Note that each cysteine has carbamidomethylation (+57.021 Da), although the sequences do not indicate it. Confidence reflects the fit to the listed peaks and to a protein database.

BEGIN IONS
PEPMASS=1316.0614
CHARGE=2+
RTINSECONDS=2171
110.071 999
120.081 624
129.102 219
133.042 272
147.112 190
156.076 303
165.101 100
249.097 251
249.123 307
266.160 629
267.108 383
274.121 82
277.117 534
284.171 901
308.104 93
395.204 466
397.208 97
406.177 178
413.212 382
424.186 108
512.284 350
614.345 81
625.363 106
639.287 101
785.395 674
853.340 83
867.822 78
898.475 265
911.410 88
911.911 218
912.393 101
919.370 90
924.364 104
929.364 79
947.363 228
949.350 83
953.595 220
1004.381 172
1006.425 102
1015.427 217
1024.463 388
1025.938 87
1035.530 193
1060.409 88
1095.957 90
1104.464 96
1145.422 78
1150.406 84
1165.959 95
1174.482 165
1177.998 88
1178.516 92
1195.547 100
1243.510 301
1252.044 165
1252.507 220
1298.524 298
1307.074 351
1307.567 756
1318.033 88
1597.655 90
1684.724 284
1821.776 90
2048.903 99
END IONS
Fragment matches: H immonium at 110.07, y(2) at 284.17, precursor-NH3^2+ at 1307.57, y(6) at 785.40, y(2)-H2O at 266.16, F immonium at 120.08, b(2) at 277.12, y(3)-H2O at 395.20, y(16)^2+ at 1024.46, internal EH at 267.11, y(3) at 413.21, precursor-H2O^2+ at 1307.07, y(4) at 512.28, a(2) at 249.12, C(cam) immonium at 133.04, y(7) at 898.48, internal EH-H2O at 249.10, b(7) at 947.36, y(1)-H2O at 129.10, y(8) at 1035.53, y(1) at 147.11, b(3)-H2O at 406.18, b(18)^2+ at 1174.48, b(3) at 424.19, y(5) at 625.36, y(9) at 1195.55, y(17)^2+ at 1104.46, internal FC at 308.10, a(7) at 919.37, y(17)-NH3^2+ at 1095.96, y(14)^2+ at 911.41, b(16)^2+ at 1060.41, y(18)^2+ at 1178.00, internal CI at 274.12, b(7)-H2O at 929.36, b(9)-H2O at 1145.42
Likeliest peptide: EFFCPEHSECICHICLVEHK
Conf.: high
Next best: none found
Modified residues: only the fixed ones | Chemical formula: C113H167N31O34S4 | Theoretical neutral mass: 2630.1175 Da | From protein: E3 ubiquitin/ISG15 ligase TRIM25 (TRIM25, Q14258) | Location: 165-184 | Precursor neutral mass: 2630.108 Da

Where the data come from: Sample from Homo sapiens. Sample conditions: run type: fraction series; strain: HCCLM3; material: cells; health: hepatocellular carcinoma; method: Q Exactive, data-dependent LC-MS/MS. Fragmentation: HCD.